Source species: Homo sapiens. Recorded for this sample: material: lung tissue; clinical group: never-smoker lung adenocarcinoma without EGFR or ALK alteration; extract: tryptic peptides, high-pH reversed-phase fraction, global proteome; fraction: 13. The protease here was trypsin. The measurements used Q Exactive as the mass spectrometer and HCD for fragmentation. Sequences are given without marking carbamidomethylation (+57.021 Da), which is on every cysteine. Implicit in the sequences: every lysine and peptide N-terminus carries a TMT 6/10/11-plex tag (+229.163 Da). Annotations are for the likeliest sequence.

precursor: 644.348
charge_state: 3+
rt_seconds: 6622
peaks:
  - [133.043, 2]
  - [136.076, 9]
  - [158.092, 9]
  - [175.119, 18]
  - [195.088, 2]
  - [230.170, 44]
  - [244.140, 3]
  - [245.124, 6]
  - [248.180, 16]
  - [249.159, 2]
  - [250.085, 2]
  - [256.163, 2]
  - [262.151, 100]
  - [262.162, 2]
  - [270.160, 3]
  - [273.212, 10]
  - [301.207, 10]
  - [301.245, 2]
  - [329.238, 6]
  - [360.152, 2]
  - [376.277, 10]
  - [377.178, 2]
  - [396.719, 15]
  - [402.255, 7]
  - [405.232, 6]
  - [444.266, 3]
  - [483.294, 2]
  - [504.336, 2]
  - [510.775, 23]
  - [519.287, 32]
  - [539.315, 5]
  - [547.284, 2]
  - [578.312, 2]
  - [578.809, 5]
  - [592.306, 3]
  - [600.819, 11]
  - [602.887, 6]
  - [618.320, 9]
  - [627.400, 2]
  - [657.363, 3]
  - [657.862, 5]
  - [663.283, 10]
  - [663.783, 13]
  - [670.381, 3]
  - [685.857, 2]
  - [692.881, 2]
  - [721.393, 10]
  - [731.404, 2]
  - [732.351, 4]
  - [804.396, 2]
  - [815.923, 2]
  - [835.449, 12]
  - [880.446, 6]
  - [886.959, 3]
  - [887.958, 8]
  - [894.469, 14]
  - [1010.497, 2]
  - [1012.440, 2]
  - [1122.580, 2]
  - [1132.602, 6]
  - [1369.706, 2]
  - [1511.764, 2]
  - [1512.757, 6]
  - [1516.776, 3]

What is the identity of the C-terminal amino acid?
That is arginine (R).

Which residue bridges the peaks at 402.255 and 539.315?
The gap amounts to 137.060; the matching residue is histidine (H) at residue mass 137.059.

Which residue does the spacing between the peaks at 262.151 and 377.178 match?
The step is 115.027; aspartate (D) has residue mass 115.027 and matches it.

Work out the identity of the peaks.
136.076 [Y immonium], 158.092 [y1-NH3], 175.119 [y1], 195.088 [internal-HG], 230.170 [cleaved tag], 244.140 [y2-H2O], 245.124 [y2-NH3], 262.151 [y2], 270.160 [b3(2+)], 273.212 [a1], 301.207 [b1], 360.152 [y3-NH3], 377.178 [y3], 396.719 [b6-NH3(2+)], 402.255 [b2], 405.232 [b6(2+)], 510.775 [b8-NH3(2+)], 519.287 [b8(2+)], 539.315 [b3], 547.284 [y5], 592.306 [b9-NH3(2+)], 600.819 [b9(2+)], 618.320 [y6], 657.363 [b10(2+)], 692.881 [b11(2+)], 721.393 [b12(2+)], 731.404 [y7], 815.923 [y15(2+)], 835.449 [b14(2+)], 894.469 [y8], 1122.580 [y10], 1511.764 [y14-H2O], 1512.757 [y14-NH3]

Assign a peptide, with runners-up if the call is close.
ATHGGRIDYIAGLDSR
Conf.: confident, 99%
Lower-ranked matches: none in contention

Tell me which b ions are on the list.
b1, b2, b3, b6, b8, b9, b10, b11, b12 and b14.